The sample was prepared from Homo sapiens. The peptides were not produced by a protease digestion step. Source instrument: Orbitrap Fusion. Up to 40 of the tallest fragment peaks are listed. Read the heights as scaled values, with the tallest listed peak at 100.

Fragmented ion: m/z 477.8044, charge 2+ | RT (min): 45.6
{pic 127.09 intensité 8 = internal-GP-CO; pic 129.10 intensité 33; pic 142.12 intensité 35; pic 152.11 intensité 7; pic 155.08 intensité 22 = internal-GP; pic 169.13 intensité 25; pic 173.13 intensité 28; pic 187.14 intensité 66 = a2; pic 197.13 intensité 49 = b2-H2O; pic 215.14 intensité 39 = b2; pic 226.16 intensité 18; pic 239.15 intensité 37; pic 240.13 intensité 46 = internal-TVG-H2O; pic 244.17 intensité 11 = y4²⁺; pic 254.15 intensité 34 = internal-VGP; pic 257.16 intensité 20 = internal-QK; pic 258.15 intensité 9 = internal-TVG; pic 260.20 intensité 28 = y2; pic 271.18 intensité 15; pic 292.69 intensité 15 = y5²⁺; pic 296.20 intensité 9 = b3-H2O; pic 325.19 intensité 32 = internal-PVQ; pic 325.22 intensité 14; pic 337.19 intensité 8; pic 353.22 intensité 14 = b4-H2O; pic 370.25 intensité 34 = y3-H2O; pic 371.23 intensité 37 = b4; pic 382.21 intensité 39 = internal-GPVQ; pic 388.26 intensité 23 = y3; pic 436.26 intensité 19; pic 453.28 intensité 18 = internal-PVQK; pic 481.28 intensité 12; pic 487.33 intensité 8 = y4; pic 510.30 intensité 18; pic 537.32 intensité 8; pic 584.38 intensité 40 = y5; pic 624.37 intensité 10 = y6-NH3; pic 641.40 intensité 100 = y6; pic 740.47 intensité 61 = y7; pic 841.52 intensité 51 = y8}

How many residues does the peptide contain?
9 residues long.

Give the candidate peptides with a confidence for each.
1. ITVGPVQKL, 0.99

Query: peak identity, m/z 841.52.
The ion at m/z 841.52 is y8, corresponding to the last 8 residues (TVGPVQKL), charge 1+.

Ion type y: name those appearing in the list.
y2, y3, y4, y5, y6, y7 and y8.

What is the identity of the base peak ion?
m/z 641.40 = y6; the last 6 residues (GPVQKL), charge 1+.